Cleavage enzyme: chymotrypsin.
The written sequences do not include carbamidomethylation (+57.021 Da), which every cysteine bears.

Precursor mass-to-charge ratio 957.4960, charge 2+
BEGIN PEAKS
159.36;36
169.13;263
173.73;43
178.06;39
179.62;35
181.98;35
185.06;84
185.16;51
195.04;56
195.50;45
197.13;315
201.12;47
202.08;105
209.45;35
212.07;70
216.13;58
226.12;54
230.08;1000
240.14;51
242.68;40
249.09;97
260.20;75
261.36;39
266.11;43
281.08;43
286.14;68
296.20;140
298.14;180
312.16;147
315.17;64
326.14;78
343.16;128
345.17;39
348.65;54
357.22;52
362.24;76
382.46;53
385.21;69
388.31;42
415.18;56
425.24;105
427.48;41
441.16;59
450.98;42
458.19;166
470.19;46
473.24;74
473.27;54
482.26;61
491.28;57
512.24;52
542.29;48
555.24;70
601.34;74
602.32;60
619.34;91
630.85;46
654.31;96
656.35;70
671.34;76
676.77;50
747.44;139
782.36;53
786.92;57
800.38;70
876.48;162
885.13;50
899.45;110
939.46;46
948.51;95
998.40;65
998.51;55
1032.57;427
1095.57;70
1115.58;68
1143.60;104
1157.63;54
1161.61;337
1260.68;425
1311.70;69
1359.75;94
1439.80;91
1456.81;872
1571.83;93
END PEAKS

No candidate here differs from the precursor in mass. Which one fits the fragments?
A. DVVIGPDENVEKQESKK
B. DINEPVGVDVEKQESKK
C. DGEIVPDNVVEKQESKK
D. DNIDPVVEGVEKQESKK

D, DNIDPVVEGVEKQESKK.

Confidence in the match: 99%
Peak labels: 169.13 internal PV-28 | 197.13 internal PV | 202.08 a2 | 212.07 b2-18 | 216.13 internal SK | 230.08 b2 | 286.14 internal VEG | 296.20 internal PVV | 312.16 internal DPV | 315.17 a3 | 326.14 b3-17 | 343.16 b3 | 357.22 internal VEK | 362.24 y3 | 385.21 internal VVEG | 415.18 internal EGVE | 425.24 internal IDPV | 441.16 b4-17 | 458.19 b4 | 473.24 internal KQES | 473.27 y4-18 | 482.26 internal PVVEG | 491.28 y4 | 555.24 b5 | 601.34 y5-18 | 602.32 y5-17 | 619.34 y5 | 630.85 y11^2+ | 654.31 b6 | 747.44 y6 | 876.48 y7 | 1032.57 y9 | 1143.60 y10-18 | 1161.61 y10 | 1260.68 y11 | 1359.75 y12 | 1456.81 y13 | 1571.83 y14